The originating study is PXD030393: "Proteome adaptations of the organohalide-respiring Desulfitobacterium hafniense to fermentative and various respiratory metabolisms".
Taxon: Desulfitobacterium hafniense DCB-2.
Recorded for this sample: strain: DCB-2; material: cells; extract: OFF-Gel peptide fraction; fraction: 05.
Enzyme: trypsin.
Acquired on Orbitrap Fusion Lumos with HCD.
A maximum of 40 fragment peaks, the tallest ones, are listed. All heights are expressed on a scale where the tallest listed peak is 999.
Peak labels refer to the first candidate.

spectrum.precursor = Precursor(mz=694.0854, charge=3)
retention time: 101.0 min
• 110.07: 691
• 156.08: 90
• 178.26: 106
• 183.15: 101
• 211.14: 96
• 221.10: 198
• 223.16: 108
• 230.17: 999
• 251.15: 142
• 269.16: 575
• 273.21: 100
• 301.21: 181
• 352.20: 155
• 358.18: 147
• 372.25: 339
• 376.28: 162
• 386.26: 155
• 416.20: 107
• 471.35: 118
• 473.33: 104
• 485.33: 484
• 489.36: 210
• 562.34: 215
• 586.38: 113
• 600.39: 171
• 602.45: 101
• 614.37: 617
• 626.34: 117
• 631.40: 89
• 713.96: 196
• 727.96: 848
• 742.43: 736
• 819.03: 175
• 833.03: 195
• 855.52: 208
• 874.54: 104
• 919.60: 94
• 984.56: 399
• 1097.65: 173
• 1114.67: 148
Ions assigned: 269.16: y2 +HL | 416.20: y3 +M(ox) | 626.34: y5 +PI | 301.21: b1 +(tmt)-A | 372.25: b2 +A | 485.33: b3 +L | 614.37: b4 +E | 742.43: b5 +Q | 855.52: b6 +L | 984.56: b7 +E | 1097.65: b8 +L | 727.96: b9²⁺ +K(tmt) | 833.03: b11²⁺ +PI | 251.15: y2-H2O | 352.20: y3-CH4SO | 562.34: y5-CH4SO | 919.60: y6-CH4SO | 273.21: a1 | 586.38: a4 | 183.15: internal PI-CO | 211.14: internal PI | 358.18: internal PIM(ox) | 471.35: internal LK(tmt) | 600.39: internal ELK(tmt) | 110.07: imm(H) | 230.17: cleaved tag
Peptide matches:
1) (tmt)-AALEQLELK(tmt)PIM(ox)HL [99%]
Mods: a TMT 6/10/11-plex tag on the N-terminus, a TMT 6/10/11-plex tag on K9 and oxidation on M12; Chemical formula: C89[13C]8H164N20[15N]2O25S; Calculated monoisotopic mass: 2079.2168 Da; Error: +8.4 ppm; Cleavages seen: 11 of 13; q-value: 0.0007; Observed mass: 2079.234 Da; Stretches of unproven order: P10-I11, H13-L14